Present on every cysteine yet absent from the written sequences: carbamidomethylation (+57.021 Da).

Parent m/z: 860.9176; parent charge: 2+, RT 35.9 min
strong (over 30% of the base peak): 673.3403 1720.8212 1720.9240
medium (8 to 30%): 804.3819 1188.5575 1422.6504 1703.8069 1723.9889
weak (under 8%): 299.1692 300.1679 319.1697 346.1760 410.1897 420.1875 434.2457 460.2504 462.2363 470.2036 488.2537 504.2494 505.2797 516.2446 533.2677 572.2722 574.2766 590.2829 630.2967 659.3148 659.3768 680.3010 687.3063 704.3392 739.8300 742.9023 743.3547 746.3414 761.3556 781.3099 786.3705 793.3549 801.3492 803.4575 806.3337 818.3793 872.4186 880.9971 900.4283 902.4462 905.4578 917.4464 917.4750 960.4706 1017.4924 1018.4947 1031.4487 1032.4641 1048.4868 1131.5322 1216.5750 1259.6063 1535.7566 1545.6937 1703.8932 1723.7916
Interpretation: GQIYAGNGGVMPAWSGR
P(correct): 99%
Modified residues: none | Chemical formula: C75H113N23O22S | Precursor mass error: +3.2 ppm | Backbone bonds with an ion: 12 of 16 | Protein match: Cbb3-type cytochrome c oxidase subunit (ccoP, A0A0H3C806) | Location: 252-268 | Taxon: Caulobacter vibrioides | Residues the ladder does not order: G1-Q2, P12-A13, S15-R17
Matched peaks: 299.17: b3; 319.17: y3; 462.24: b4; 505.28: a5; 516.24: b5-17; 533.27: b5; 630.30: y13^2; 673.34: y6; 687.31: b7-17; 704.34: b7; 743.35: b8-18; 761.36: b8; 786.37: y7-18; 801.35: b9-17; 804.38: y7; 818.38: b9; 900.43: b10-17; 917.45: b10; 960.47: y9; 1017.49: y10; 1031.45: b11-17; 1048.49: b11; 1131.53: y11; 1188.56: y12; 1216.58: b13; 1259.61: y13; 1422.65: y14; 1535.76: y15; 1720.82: p

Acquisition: Organism: Caulobacter vibrioides NA1000. The digestion used trypsin. The spectra were recorded on timsTOF Pro.